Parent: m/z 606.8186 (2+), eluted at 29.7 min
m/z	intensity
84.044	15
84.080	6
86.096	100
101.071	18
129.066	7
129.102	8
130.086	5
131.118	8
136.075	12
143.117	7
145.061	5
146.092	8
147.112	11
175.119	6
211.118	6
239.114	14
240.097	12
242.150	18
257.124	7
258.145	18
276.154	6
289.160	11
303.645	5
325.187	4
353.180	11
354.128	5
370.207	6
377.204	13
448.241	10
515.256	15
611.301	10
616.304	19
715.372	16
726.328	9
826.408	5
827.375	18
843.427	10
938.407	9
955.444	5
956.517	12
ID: QQLQVTPENR (prob. 0.99)
Mods: none; Bonds covered: 7 of 9; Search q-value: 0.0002; Protein: BTB/POZ domain-containing protein 2 (BTBD2, Q9BX70)
Identified fragments: 84.044 imm E-18 | 86.096 imm L/I | 101.071 a1 | 175.119 y1 | 239.114 b2-18 | 240.097 b2-17 | 242.150 QL internal | 257.124 b2 | 289.160 y2 | 353.180 b3-17 | 370.207 b3 | 515.256 y4 | 616.304 y5 | 715.372 y6 | 826.408 y7-17 | 843.427 y7 | 956.517 y8
Likely interfering peptide: SGLQTDYATEK/2 at m/z 606.79, with 145.061 b2 | 147.112 y1 | 258.145 b3 | 276.154 y2 | 377.204 y3 | 448.241 y4 | 611.301 y5 | 726.328 y6 | 827.375 y7

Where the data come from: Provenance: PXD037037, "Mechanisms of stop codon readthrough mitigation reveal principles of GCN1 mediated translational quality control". The study covers Caenorhabditis elegans and Homo sapiens. Proteins were subjected to digestion with trypsin. Spectra were acquired by HCD fragmentation; the instrument was Q Exactive HF.